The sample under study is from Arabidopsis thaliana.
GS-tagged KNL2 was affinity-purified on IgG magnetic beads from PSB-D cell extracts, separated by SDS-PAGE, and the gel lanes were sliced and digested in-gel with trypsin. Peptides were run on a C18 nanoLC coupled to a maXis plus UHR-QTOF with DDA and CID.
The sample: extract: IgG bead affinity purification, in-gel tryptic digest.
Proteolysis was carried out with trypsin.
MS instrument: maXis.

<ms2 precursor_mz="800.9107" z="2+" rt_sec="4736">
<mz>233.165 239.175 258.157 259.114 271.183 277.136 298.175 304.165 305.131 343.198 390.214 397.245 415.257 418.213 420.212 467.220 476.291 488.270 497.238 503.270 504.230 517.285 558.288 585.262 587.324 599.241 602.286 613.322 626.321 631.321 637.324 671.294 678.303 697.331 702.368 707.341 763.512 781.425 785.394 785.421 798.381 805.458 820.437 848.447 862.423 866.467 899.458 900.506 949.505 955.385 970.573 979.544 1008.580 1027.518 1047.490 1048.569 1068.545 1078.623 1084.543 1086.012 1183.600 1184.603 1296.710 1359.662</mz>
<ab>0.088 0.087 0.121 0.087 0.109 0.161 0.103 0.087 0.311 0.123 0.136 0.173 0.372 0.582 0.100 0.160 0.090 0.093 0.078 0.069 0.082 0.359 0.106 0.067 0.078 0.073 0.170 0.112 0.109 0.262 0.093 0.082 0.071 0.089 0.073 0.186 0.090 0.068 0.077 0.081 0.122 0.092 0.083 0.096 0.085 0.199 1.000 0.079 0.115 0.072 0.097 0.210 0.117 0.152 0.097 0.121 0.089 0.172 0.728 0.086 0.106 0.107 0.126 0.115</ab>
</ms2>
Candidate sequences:
- [Delta:H(2)C(2)]-FMLVGGAPLSPDSQR [0.90]
Mods: an acetaldehyde adduct on the N-terminus | Precursor mass error: -0.7 ppm | Bonds covered: 8 of 14 | Stretches of unproven order: F1-M2, P8-S10, P11-D12, S13-R15
What each peak is: a2+ = 277.136, PLS internal = 298.175, b2+ = 305.131, y3+ = 390.214, b3+ = 418.213, b4+ = 517.285, y5-NH3+ = 585.262, y5+ = 602.286, b6-H2O+ = 613.322, b6+ = 631.321, b7+ = 702.368, y7-NH3+ = 785.394, y8+ = 899.458, y10+ = 1027.518, y11+ = 1084.543, y12+ = 1183.600, y12+ M+1 = 1184.603, y13+ = 1296.710